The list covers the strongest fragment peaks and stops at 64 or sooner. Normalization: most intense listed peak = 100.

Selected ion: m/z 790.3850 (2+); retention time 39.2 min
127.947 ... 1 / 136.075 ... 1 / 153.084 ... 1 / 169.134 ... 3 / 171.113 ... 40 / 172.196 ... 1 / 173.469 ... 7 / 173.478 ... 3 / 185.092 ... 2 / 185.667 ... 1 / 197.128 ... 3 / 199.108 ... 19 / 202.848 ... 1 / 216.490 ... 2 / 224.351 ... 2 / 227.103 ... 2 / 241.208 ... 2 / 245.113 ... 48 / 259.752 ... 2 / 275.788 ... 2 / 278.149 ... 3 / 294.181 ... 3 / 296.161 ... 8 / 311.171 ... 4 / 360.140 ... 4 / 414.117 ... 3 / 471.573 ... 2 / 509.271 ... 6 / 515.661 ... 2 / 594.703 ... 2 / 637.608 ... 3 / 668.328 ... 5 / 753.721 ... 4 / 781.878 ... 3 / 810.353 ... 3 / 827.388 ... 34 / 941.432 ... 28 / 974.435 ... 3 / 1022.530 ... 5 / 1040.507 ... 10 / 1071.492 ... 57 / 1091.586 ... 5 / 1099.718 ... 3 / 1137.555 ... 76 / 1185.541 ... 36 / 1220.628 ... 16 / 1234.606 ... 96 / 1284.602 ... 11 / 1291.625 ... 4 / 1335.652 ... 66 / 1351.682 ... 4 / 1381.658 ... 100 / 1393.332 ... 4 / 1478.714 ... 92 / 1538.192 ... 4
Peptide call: TPPVNPSREIEDPE [0.99]
Precursor mass error: +1.8 ppm | Cleavages seen: 9 of 13 | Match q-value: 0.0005 | Measured neutral mass: 1578.755 Da | Residues the ladder does not order: S7-I10, P13-E14
Peaks accounted for: y12 at 1381.658, y13 at 1478.714, b12 at 1335.652, y9 at 1071.492, y2 at 245.113, a2 at 171.113, y10 at 1185.541, b2 at 199.108, b11 at 1220.628, y11 at 1284.602, b3 at 296.161, b5 at 509.271, b10 at 1091.586, b12²⁺ at 668.328, int(PVN) at 311.171, y3 at 360.140, int(PV) at 197.128, int(PPV) at 294.181, b3-H2O at 278.149, int(PV-CO) at 169.134, y8 at 974.435, precursor-NH3²⁺ at 781.878, y2-H2O at 227.103, int(PS) at 185.092

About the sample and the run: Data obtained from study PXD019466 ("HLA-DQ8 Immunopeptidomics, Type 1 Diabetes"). Source species: Homo sapiens. Peptides presented by HLA-DQ8 were immunopurified from one EBV-transformed B lymphoblastoid cell line to identify linear, spliced and modified peptides. The design is a single sample split into HPLC fractions, with no comparison between conditions. Recorded for this sample: material: B lymphoblastoid cells (EBV-transformed), HLA-DQ8 immunopurified peptides; extract: anti-HLA-DQ immunoaffinity, acid elution. There was no protease digestion in this experiment. Measurements were performed with Orbitrap Fusion as the instrument.